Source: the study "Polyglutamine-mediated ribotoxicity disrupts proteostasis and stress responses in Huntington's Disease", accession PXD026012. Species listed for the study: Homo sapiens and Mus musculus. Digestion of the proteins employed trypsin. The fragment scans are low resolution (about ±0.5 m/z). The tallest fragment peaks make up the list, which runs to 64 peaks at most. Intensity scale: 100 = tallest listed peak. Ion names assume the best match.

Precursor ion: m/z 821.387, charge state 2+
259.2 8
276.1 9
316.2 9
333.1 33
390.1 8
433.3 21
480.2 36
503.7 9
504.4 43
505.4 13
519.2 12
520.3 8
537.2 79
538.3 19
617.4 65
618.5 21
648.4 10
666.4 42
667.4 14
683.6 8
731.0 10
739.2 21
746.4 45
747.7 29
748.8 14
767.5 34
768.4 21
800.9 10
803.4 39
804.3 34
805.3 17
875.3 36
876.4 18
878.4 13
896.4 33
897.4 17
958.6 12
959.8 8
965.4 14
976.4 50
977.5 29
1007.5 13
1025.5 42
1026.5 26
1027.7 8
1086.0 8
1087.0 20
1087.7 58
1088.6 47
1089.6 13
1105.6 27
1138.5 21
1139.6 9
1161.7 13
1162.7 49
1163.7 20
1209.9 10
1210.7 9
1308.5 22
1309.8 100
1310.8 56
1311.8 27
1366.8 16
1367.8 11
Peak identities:
259.2 → y(2)-NH3
276.1 → y(2)
316.2 → y(3)-NH3
333.1 → y(3)
433.3 → b(3)
480.2 → y(4)
504.4 → b(4)
505.4 → b(4) 13C
519.2 → y(5)-H2O
537.2 → y(5)
538.3 → y(5) 13C
617.4 → b(5)
618.5 → b(5) 13C
666.4 → y(6)
667.4 → y(6) 13C
746.4 → b(6)
767.5 → y(7)
768.4 → y(7) 13C
875.3 → b(7)
876.4 → b(7) 13C
878.4 → y(8)-H2O
896.4 → y(8)
897.4 → y(8) 13C
958.6 → b(8)-H2O
959.8 → b(8)-H2O 13C
976.4 → b(8)
977.5 → b(8) 13C
1007.5 → y(9)-H2O
1025.5 → y(9)
1026.5 → y(9) 13C
1087.7 → b(9)-H2O
1088.6 → b(9)-H2O 13C
1105.6 → b(9)
1138.5 → y(10)
1139.6 → y(10) 13C
1162.7 → b(10)
1163.7 → b(10) 13C
1309.8 → b(11)
1310.8 → b(11) 13C
1366.8 → b(12)
1367.8 → b(12) 13C
Peptide candidates:
1. [+43.0058]-LLYAIEETEGFGQE - strong
Modified residues: carbamylation on the N-terminus; Molecular formula: C73H108N16O27; Bond coverage: 10 of 13; Neutral mass: 1640.759 Da; Residues whose order the peaks leave open: L1-Y3, Q13-E14